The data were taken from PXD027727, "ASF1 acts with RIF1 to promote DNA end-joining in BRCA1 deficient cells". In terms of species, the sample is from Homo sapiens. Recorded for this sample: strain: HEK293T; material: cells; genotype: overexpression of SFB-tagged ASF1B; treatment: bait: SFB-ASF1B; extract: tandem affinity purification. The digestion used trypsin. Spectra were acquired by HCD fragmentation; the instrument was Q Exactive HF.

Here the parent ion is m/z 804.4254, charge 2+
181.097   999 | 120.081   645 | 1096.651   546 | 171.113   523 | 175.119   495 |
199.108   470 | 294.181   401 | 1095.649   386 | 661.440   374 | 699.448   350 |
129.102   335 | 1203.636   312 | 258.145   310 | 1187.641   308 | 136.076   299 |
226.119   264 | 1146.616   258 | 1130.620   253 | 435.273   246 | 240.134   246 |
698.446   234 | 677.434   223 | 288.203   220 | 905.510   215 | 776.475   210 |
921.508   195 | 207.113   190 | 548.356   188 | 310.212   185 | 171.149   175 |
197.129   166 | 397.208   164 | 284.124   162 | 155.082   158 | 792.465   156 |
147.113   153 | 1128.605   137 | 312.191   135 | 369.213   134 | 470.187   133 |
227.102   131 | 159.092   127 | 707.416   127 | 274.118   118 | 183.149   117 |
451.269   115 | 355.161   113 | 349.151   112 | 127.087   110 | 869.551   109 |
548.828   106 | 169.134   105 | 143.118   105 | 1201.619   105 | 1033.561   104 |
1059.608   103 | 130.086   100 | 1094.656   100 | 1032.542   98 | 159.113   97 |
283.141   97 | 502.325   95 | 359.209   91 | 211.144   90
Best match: IGSFGP[Oxidation]QEDLLFLR (0.70)
Explained peaks: immonium F = 120.081; a2 = 143.118; b2 = 171.113; y1 = 175.119; b3-H2O = 240.134; b3 = 258.145; y2 = 288.203; GSFG internal = 349.151; y3 = 435.273; y4 = 548.356; y5 = 661.440; y7 = 905.510; y8 = 1033.561; y9-H2O = 1128.605; y9 = 1146.616; y10 = 1203.636